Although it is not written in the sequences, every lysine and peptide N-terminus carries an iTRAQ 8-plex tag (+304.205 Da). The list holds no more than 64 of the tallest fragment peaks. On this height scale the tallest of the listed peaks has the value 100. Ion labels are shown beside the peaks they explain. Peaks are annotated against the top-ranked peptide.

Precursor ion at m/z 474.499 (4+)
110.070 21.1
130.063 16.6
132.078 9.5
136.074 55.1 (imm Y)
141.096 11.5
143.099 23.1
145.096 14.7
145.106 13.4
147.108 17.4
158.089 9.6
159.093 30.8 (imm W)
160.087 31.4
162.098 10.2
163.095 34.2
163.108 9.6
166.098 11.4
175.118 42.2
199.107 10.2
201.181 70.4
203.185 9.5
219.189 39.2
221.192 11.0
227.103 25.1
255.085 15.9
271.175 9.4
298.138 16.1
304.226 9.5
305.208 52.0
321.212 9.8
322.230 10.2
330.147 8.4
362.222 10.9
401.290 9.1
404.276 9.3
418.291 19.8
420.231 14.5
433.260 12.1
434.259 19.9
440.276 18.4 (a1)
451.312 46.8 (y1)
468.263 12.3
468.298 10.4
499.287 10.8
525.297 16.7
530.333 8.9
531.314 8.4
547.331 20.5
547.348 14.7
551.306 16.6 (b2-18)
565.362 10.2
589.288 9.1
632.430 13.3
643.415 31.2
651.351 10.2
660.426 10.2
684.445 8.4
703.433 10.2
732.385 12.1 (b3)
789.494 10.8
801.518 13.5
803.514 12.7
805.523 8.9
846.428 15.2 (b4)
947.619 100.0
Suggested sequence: YTYNPEAWDK (90%)
Modifications: only the fixed ones
Chemical formula: C74[13C]14H127N19[15N]2O25
Explained intensity: 16%
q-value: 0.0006
From protein: Thermopsin (TEU_04865, A0A097QTC8)
Measured neutral mass: 1893.967 Da
Residues the ladder does not order: Y1-Y3, P5-D9

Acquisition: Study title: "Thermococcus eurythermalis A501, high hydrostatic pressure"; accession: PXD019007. The sample was sourced from Thermococcus eurythermalis. Recorded for this sample: strain: A501; material: cells; medium: Thermococcales rich medium; genome: CP008887-CP008888. The sample was digested using trypsin. Instrument | TripleTOF 5600.